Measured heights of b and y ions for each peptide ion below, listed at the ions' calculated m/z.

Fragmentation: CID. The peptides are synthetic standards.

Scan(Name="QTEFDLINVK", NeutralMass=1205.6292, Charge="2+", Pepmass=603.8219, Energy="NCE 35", MZ=[586.392,360.224,473.308,701.419,848.488,489.269,977.530,1060.531,246.181,230.114,539.793,1078.578,621.251,734.336,359.156,847.420,506.225,961.463,351.213], height=[100,61,55,52,36,24,20,16,9,9,8,6,5,5,5,5,4,3,1], assignment=["y5","y3","y4","y6","y7","y8²⁺","y8","b9","y2","b2","y9²⁺","y9","b5","b6","b3","b7","b4","b8","y6²⁺"])

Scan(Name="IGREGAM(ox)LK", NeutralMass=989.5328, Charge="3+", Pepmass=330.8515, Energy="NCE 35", MZ=[439.232,407.232,410.721,366.179,147.113,228.632,260.197,422.721,535.291,478.269,292.661,171.113,268.149,456.257,731.350,257.143,239.638,584.315,204.120,513.278,164.111,664.333], height=[100,8,4,1,1,1,1,1,1,1,1,1,1,1,1,1,1,1,1,1,1,1], assignment=["y8²⁺","y3","y7²⁺","b7²⁺","y1","b4²⁺","y2","b8²⁺","y5","y4","b6²⁺","b2","y5²⁺","b4","b7","b5²⁺","y4²⁺","b6","y3²⁺","b5","b3²⁺","y6"])

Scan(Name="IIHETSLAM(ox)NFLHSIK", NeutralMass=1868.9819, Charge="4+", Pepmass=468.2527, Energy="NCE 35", MZ=[538.781,586.307,503.263,595.324,397.218,397.724,548.612,359.523,681.357,638.840,506.760,597.372,563.782,426.229,364.234,341.182,484.288,429.745,433.243,594.325,297.666,637.316,347.229,794.441,689.363,575.299,242.648,227.175,335.844,493.277,537.605,744.440,147.113,858.483,299.190,260.197,508.594,372.724,865.478,693.858,247.142,822.414,248.818,762.387,174.118,182.621,1005.519,162.101,1012.513,1126.556,1273.625], height=[100,68,60,51,40,40,40,29,24,24,11,10,9,9,7,6,6,6,6,6,5,5,4,4,3,3,3,3,2,2,2,2,1,1,1,1,1,1,1,1,1,1,1,1,1,1,1,1,1,1,1], assignment=["y9²⁺","y15³⁺","y8²⁺","y10²⁺","y10³⁺","b7²⁺","y14³⁺","y9³⁺","b6","y11²⁺","b9²⁺","y5","b10²⁺","y11³⁺","b3","b6²⁺","y4","y7²⁺","b8²⁺","b5","b5²⁺","b11²⁺","y3","b7","y12²⁺","b15³⁺","y4²⁺","b2","y8³⁺","b4","b14³⁺","y6","y1","y7","y5²⁺","y2","b13³⁺","y6²⁺","b8","b12²⁺","b4²⁺","y14²⁺","y6³⁺","b13²⁺","y3²⁺","b3²⁺","y8","y4³⁺","b9","b10","b11"])

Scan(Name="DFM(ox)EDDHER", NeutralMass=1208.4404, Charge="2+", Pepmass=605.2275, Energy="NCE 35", MZ=[547.714,474.180,800.317,671.274,556.247,947.352,441.220,539.181,410.138,1035.336,304.162,906.293,263.103,654.208,769.234,175.119,400.662,336.141,518.172,278.627], height=[100,81,57,33,25,23,22,17,13,13,11,10,7,6,4,4,1,1,1,1], assignment=["y8²⁺","y7²⁺","y6","y5","y4","y7","y3","b4","b3","b8","y2","b7","b2","b5","b6","y1","y6²⁺","y5²⁺","b8²⁺","y4²⁺"])

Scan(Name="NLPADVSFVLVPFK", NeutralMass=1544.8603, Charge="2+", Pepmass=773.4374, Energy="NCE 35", MZ=[391.234,1155.641,1318.741,490.302,849.523,936.555,1056.572,697.352,610.320,702.455,603.386,1035.624,943.488,716.416,1150.651,844.420,1221.688,611.348,228.134,294.181,511.251,325.187,1399.762,396.224,1252.694,518.315,425.265,1431.825], height=[100,89,74,38,36,32,28,19,15,15,13,11,9,8,8,6,5,5,4,3,2,2,2,1,1,1,1,1], assignment=["y3","b11","y12","y4","y7","y8","b10","b7","b6","y6","y5","y9","b9","y13²⁺","y10","b8","y11","y11²⁺","b2","y2","b5","b3","b13","b4","b12","y9²⁺","y7²⁺","y13"])

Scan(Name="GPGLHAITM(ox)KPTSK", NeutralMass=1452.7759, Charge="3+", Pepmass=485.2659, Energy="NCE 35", MZ=[650.358,565.305,432.245,533.283,621.847,404.715,462.246,560.303,560.340,646.367,496.776,654.342,894.450,325.187,155.081,447.729,354.191,511.776,461.257,212.103,707.376,234.145,374.211,808.423,147.113,335.193,747.415,698.884,280.674,323.687,921.507,992.544,267.145,1022.545], height=[100,52,30,19,18,17,17,16,16,15,14,11,8,8,7,7,6,6,5,5,5,5,4,4,4,3,3,3,3,2,1,1,1,1], assignment=["y12²⁺","y10²⁺","y4","b6","y11²⁺","y7²⁺","b5","b11²⁺","y5","b7","y9²⁺","b13²⁺","b9","b4","b2","b9²⁺","y6²⁺","b10²⁺","y8²⁺","b3","y6","y2","b8²⁺","y7","y1","y3","b8","y13²⁺","y5²⁺","b7²⁺","y8","y9","b6²⁺","b10"])

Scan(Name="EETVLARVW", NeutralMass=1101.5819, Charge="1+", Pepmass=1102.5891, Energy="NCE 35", MZ=[844.504,799.431,973.547,898.499,743.456,644.388,643.330,460.267,531.304,572.293,459.209,360.140], height=[100,85,59,50,7,5,4,3,3,3,2,1], assignment=["y7","b7","y8","b8","y6","y5","b6","y3","y4","b5","b4","b3"])

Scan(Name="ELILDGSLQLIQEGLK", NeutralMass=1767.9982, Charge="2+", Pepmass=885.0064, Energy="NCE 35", MZ=[928.546,1185.684,574.320,800.488,1300.711,687.404,1195.693,1041.630,1082.609,1413.795,763.943,969.525,446.261,707.401,1128.662,841.467,1323.752,728.383,1622.900,584.329,356.218,1452.794,317.218,469.302,1509.816,1526.879,641.350,820.485,521.319,260.197,593.346,1639.963], height=[100,95,93,82,79,74,55,52,46,42,35,30,30,27,26,24,20,17,16,16,15,14,14,8,6,5,5,2,1,1,1,1], assignment=["y8","y11","y5","y7","y12","y6","b11","y9","b10","y13","y14²⁺","b9","y4","y13²⁺","y10","b8","b12","b7","b15","b5","b3","b13","y3","b4","b14","y14","b6","y15²⁺","y9²⁺","y2","y11²⁺","y15"])

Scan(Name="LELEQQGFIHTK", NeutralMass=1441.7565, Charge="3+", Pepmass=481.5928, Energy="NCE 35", MZ=[243.134,665.344,702.393,544.280,498.303,645.372,356.218,351.700,385.219,598.309,248.160,613.319,648.833,798.399,830.452,415.730,958.510,323.190,741.378,485.261,945.468,147.113,249.655,193.113,1087.553,1058.552,1195.611], height=[100,60,31,26,17,11,11,10,10,8,7,7,6,6,5,5,3,3,3,3,2,1,1,1,1,1,1], assignment=["b2","y11²⁺","y6","y9²⁺","y4","y5","b3","y6²⁺","y3","b10²⁺","y2","b5","b11²⁺","b7","y7","y7²⁺","y8","y5²⁺","b6","b4","b8","y1","y4²⁺","y3²⁺","y9","b9","b10"])

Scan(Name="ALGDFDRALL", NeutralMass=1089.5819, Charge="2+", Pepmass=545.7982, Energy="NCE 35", MZ=[245.186,906.468,480.251,734.420,587.351,316.223,775.373,357.177,504.245,185.128,453.738,510.280,849.446,846.410,959.495,472.324,242.150,367.713,423.709,388.190,619.272,425.227,294.179,1019.552], height=[100,90,58,49,46,24,23,22,20,19,15,15,11,10,10,9,7,7,7,6,1,1,1,1], assignment=["y2","y8","b9²⁺","y6","y5","y3","b7","b4","b5","b2","y8²⁺","y9²⁺","y7","b8","b9","y4","b3","y6²⁺","b8²⁺","b7²⁺","b6","y7²⁺","y5²⁺","y9"])